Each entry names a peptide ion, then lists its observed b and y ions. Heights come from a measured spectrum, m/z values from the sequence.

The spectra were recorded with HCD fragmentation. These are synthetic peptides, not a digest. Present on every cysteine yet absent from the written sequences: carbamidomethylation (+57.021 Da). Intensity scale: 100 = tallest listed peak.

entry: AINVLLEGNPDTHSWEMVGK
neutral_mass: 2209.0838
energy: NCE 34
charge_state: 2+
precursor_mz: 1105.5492
peaks:
- [147.1128, 7, "y1"]
- [185.1284, 22, "b2"]
- [204.1343, 27, "y2"]
- [299.1714, 100, "b3"]
- [303.2027, 14, "y3"]
- [398.2398, 80, "b4"]
- [434.2432, 9, "y4"]
- [511.3239, 24, "b5"]
- [563.2858, 5, "y5"]
- [624.4079, 6, "b6"]
- [749.3651, 8, "y6"]
- [836.3971, 19, "y7"]
- [973.4560, 12, "y8"]
- [1074.5037, 15, "y9"]
- [1286.5834, 37, "y11"]
- [1400.6263, 8, "y12"]
- [1457.6478, 24, "y13"]
- [1586.6904, 16, "y14"]
- [1699.7744, 16, "y15"]
- [1812.8585, 6, "y16"]

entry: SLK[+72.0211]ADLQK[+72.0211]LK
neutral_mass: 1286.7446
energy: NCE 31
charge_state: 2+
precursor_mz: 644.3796
peaks:
- [147.1128, 21, "y1"]
- [201.1234, 30, "b2"]
- [260.1969, 11, "y2"]
- [401.2395, 50, "b3"]
- [408.7449, 1, "y6(2+)"]
- [414.7267, 1, "b7(2+)"]
- [460.3130, 25, "y3"]
- [472.2766, 8, "b4"]
- [544.3215, 24, "y8(2+)"]
- [587.3035, 5, "b5"]
- [588.3715, 15, "y4"]
- [600.8635, 2, "y9(2+)"]
- [700.3876, 3, "b6"]
- [701.4556, 28, "y5"]
- [816.4825, 62, "y6"]
- [828.4462, 4, "b7"]
- [887.5197, 100, "y7"]
- [1087.6357, 45, "y8"]
- [1141.6464, 1, "b9"]

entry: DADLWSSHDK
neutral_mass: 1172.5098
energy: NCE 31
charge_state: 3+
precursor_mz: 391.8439
peaks:
- [147.1128, 52, "y1"]
- [187.0713, 64, "b2"]
- [200.1030, 7, "y3(2+)"]
- [243.6190, 3, "y4(2+)"]
- [262.1397, 22, "y2"]
- [287.1350, 21, "y5(2+)"]
- [302.0983, 23, "b3"]
- [380.1747, 35, "y6(2+)"]
- [399.1987, 19, "y3"]
- [436.7167, 6, "y7(2+)"]
- [486.2307, 25, "y4"]
- [494.2302, 29, "y8(2+)"]
- [529.7487, 2, "y9(2+)"]
- [573.2627, 100, "y5"]
- [601.2617, 2, "b5"]
- [759.3420, 81, "y6"]
- [872.4261, 3, "y7"]
- [912.3846, 1, "b8"]
- [987.4531, 1, "y8"]

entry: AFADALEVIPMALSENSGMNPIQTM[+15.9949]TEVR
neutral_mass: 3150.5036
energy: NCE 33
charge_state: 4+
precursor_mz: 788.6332
peaks:
- [175.1190, 15, "y1"]
- [219.1128, 25, "b2"]
- [274.1874, 18, "y2"]
- [290.1499, 9, "b3"]
- [376.6840, 1, "y6(2+)"]
- [403.2299, 7, "y3"]
- [405.1768, 15, "b4"]
- [476.2140, 17, "b5"]
- [504.2776, 16, "y4"]
- [545.7817, 29, "y9(2+)"]
- [589.2980, 17, "b6"]
- [602.8032, 5, "y10(2+)"]
- [651.3130, 14, "y5"]
- [718.3406, 32, "b7"]
- [752.3607, 48, "y6"]
- [817.4091, 59, "b8"]
- [880.4193, 100, "y7"]
- [930.4931, 28, "b9"]
- [993.5034, 11, "y8"]
- [1027.5459, 26, "b10"]
- [1090.5562, 69, "y9"]
- [1111.5161, 4, "y20(2+)"]
- [1158.5863, 2, "b11"]
- [1204.5990, 18, "y10"]
- [1229.6234, 3, "b12"]
- [1335.6395, 4, "y11"]
- [1392.6610, 6, "y12"]
- [1479.6930, 3, "y13"]
- [1593.7360, 2, "y14"]
- [1809.8105, 2, "y16"]

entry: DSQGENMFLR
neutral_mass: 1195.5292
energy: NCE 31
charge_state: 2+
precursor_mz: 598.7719
peaks:
- [175.1190, 35, "y1"]
- [203.0663, 15, "b2"]
- [288.2030, 28, "y2"]
- [331.1248, 5, "b3"]
- [388.1463, 6, "b4"]
- [435.2714, 29, "y3"]
- [497.7424, 1, "y8(2+)"]
- [517.1889, 2, "b5"]
- [541.2584, 1, "y9(2+)"]
- [566.3119, 18, "y4"]
- [631.2318, 1, "b6"]
- [680.3549, 34, "y5"]
- [762.2723, 1, "b7"]
- [809.3975, 18, "y6"]
- [866.4189, 100, "y7"]
- [909.3407, 1, "b8"]
- [994.4775, 12, "y8"]

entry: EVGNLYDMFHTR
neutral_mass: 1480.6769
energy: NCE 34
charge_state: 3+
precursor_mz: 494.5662
peaks:
- [175.1190, 19, "y1"]
- [207.1164, 7, "y3(2+)"]
- [229.1183, 7, "b2"]
- [276.1666, 23, "y2"]
- [280.6506, 8, "y4(2+)"]
- [286.1397, 1, "b3"]
- [346.1709, 11, "y5(2+)"]
- [403.6843, 18, "y6(2+)"]
- [413.2256, 40, "y3"]
- [485.2160, 17, "y7(2+)"]
- [541.7581, 3, "y8(2+)"]
- [560.2939, 46, "y4"]
- [691.3344, 50, "y5"]
- [806.3614, 100, "y6"]
- [969.4247, 48, "y7"]
- [1082.5088, 5, "y8"]

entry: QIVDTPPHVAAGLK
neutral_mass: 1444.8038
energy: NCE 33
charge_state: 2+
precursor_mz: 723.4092
peaks:
- [147.1128, 14, "y1"]
- [242.1499, 38, "b2"]
- [317.2183, 4, "y3"]
- [341.2183, 6, "b3"]
- [348.2136, 3, "y7(2+)"]
- [388.2554, 7, "y4"]
- [396.7400, 7, "y8(2+)"]
- [445.2664, 25, "y9(2+)"]
- [456.2453, 4, "b4"]
- [459.2926, 17, "y5"]
- [495.7902, 8, "y10(2+)"]
- [557.2930, 2, "b5"]
- [558.3610, 9, "y6"]
- [602.8379, 2, "y12(2+)"]
- [695.4199, 16, "y7"]
- [792.4727, 29, "y8"]
- [888.4574, 6, "b8"]
- [889.5254, 100, "y9"]
- [990.5731, 31, "y10"]
- [1058.5629, 4, "b10"]
- [1105.6000, 35, "y11"]
- [1204.6685, 52, "y12"]